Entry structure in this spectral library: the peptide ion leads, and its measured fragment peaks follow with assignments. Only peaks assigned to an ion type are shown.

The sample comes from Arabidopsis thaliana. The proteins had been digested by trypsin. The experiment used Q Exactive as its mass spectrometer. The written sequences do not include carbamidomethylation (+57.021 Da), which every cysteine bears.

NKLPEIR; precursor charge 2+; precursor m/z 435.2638
70.0658 56 imm(P)
84.0449 8 imm(E-H2O)
84.0812 58 imm(K-NH3)
86.0968 100 imm(L/I)
87.0559 3 a1
102.0553 6 imm(E)
112.0875 4 imm(R-NH3)
158.0914 3 y1-NH3
175.1188 38 y1
199.1072 6 PE-CO internal
209.0910 26 PE-H2O internal
226.1179 20 b2-NH3
227.1015 7 PE internal
243.1453 14 b2
288.2028 32 y2
356.2281 8 b3
514.2972 64 y4
627.3792 27 y5
Match confidence: 0.90

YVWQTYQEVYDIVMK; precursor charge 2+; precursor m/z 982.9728
136.0759 48 imm(Y)
147.1130 15 y1
159.0918 100 imm(W)
235.1437 38 a2
258.1084 7 QE internal
263.1384 12 b2
278.1537 19 y2
292.1300 9 YQ internal
315.1456 25 WQ internal
357.1777 6 QEV internal
377.2232 13 y3
378.1651 4 VYD internal
392.1815 9 EVY internal
398.1835 8 WQT-H2O internal
416.1944 6 WQT internal
421.1725 4 YQE internal
490.3040 12 y4
491.2536 5 VYDI internal
507.2092 4 EVYD internal
522.2187 4 TYQE internal
605.3407 11 y5
768.3997 19 y6
867.4780 11 y7
996.5041 6 y8
1107.5479 4 y9-NH3
1287.6427 8 y10
1388.6731 13 y11
Match confidence: 0.99